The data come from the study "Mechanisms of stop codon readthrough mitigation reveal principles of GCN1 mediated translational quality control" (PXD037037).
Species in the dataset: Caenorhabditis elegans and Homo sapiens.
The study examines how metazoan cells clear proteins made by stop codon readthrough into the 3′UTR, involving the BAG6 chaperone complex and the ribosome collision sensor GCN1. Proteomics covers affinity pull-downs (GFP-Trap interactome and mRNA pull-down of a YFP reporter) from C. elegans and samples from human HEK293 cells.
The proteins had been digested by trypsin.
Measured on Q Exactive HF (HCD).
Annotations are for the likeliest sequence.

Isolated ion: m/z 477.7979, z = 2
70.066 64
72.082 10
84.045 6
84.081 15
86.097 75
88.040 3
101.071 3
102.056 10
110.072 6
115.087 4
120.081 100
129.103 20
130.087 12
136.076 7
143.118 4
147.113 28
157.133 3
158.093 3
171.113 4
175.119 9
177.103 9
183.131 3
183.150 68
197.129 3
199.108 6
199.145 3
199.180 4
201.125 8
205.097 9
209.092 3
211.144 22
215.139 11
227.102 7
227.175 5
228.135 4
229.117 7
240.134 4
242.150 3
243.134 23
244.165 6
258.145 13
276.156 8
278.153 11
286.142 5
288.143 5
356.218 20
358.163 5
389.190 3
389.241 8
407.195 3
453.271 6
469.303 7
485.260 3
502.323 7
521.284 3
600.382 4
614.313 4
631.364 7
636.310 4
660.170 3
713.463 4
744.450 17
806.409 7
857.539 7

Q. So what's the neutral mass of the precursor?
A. The value is 953.581 Da, the product of (m/z − 1.00728) and 2.

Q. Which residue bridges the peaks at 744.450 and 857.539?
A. The gap amounts to 113.089; the matching residue is leucine or isoleucine (L/I) at residue mass 113.084.

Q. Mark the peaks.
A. 70.066: immonium P, 84.045: immonium E-18, 84.081: immonium K-17, 86.097: immonium L/I, 102.056: immonium E, 129.103: y1-18, 130.087: y1-17, 147.113: y1, 183.150: a2, 199.180: int II-28, 211.144: b2, 215.139: int IE-28, 227.175: int II, 243.134: int IE, 258.145: y2-18, 276.156: y2, 356.218: int IIE, 389.241: y3, 453.271: b4, 469.303: int IIEL, 485.260: int ELLE, 502.323: y4, 631.364: y5, 744.450: y6, 857.539: y7

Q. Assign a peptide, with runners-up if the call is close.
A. PIIELLEK, 99%

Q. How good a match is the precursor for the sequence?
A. By calculation the m/z is 477.7971, which means an error of +1.6 ppm.

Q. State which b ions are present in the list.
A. b2 and b4.

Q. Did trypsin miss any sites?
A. None were missed.